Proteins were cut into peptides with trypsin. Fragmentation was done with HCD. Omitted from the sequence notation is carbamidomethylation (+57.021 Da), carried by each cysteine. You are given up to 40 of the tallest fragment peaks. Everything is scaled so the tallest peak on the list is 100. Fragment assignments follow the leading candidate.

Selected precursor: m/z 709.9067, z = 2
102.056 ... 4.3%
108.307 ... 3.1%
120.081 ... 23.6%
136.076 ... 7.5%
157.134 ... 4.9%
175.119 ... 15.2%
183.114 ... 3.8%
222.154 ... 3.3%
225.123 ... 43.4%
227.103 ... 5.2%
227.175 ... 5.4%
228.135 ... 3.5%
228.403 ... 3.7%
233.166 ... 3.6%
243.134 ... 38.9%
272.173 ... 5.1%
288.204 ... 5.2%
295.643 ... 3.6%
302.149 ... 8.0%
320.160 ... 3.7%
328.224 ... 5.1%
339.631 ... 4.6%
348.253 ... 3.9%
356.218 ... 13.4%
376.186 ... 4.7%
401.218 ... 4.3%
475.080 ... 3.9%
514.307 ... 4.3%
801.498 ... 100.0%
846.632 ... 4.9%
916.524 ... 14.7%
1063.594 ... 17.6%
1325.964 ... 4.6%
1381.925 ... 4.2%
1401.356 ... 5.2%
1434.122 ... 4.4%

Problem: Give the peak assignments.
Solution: {"a1": 102.056, "Imm-F": 120.081, "y1": 175.119, "b2-H2O": 225.123, "internal LL": 227.175, "b2": 243.134, "y2": 288.204, "internal PGF": 302.149, "a3": 328.224, "b3": 356.218, "internal LFD": 376.186, "internal PGFV": 401.218, "y7": 801.498, "y8": 916.524, "y9": 1063.594}

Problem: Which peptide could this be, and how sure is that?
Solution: (ac)-SLLFDPGFVILR
Certainty: very high, 99%
Could also be: none close